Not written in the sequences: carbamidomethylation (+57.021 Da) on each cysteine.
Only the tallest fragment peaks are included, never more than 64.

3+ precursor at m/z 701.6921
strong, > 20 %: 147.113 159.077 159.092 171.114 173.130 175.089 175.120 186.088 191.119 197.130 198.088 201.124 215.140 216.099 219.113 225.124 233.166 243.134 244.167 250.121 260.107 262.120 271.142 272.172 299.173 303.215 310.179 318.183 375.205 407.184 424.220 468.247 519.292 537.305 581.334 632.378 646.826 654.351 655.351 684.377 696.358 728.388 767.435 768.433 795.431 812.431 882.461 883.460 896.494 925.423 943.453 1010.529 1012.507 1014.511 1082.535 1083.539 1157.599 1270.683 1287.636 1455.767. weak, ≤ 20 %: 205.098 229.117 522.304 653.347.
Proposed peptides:
1. GTGMTSLGQLFNTYITDRK: 0.99
Mods: none
Monoisotopic mass: 2102.0466 Da
Error: +3.7 ppm
Explained intensity: 34%
Cleavages seen: 12 of 18
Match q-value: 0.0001
Observed mass: 2102.054 Da
Peak identities:
m/z 147.113: y1
m/z 159.077: b2
m/z 198.088: b3-H2O
m/z 216.099: b3
m/z 299.173: internal-LGQ
m/z 303.215: y2
m/z 375.205: internal-LFN
m/z 519.292: y4
m/z 632.378: y5
m/z 728.388: y12(2+)
m/z 795.431: y6
m/z 896.494: y7
m/z 1010.529: y8
m/z 1014.511: y18-H2O(2+)
m/z 1157.599: y9
m/z 1270.683: y10
m/z 1455.767: y12

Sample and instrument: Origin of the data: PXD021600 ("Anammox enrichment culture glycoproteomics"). The study's record names Candidatus Kuenenia stuttgartensis and Candidatus Brocadia sapporoensis. Sample conditions: material: enrichment culture biomass. Digestion of the proteins employed trypsin. Spectra were acquired by HCD fragmentation; the instrument was Q Exactive.